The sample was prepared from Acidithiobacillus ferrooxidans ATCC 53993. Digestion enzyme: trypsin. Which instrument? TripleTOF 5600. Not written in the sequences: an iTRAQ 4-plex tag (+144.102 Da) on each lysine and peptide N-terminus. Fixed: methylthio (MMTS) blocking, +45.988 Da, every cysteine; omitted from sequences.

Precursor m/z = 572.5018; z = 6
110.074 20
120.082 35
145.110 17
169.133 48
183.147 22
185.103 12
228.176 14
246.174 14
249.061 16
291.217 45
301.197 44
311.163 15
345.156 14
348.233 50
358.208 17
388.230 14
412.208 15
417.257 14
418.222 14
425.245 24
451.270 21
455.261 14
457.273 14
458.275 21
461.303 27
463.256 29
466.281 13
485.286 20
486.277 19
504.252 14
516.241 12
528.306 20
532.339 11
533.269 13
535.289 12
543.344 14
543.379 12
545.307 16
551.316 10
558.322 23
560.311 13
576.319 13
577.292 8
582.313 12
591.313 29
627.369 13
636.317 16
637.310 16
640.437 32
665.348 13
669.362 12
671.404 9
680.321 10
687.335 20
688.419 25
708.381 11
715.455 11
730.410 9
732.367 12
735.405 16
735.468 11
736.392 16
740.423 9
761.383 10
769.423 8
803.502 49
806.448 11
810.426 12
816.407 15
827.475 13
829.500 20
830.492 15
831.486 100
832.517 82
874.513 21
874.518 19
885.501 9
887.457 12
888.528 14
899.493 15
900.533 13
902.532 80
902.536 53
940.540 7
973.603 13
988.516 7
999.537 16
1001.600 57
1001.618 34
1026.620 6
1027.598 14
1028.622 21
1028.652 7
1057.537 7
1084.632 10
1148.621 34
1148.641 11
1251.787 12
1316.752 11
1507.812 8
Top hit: KGPPYAVM[Oxidation]PVIDPIVAGTGFSPVPKDGK, probable
Modified residues: oxidation on M8; Formula: C148[13C]12H257N35[15N]4O41S; Monoisotopic mass: 3428.9229 Da; Precursor error: +12.9 ppm; Bond coverage: 10 of 27; From protein: Rusticyanin (rus, B7JAQ0); Species: Acidithiobacillus ferrooxidans; Residues the ladder does not order: K1-Y5, P9-S21, P22-V23
Ions assigned:
831.486,b5
832.517,y5
902.532,b6
1001.600,b7
348.233,y2
803.502,a5
291.217,y1
120.082,immonium F
463.256,y3
1028.622,y7
485.286,int(PKD)
145.110,cleaved tag
973.603,a7
543.379,a3
735.468,y4
1148.641,b8
1084.632,y19-17^2
730.410,y12-18^2
885.501,b6-17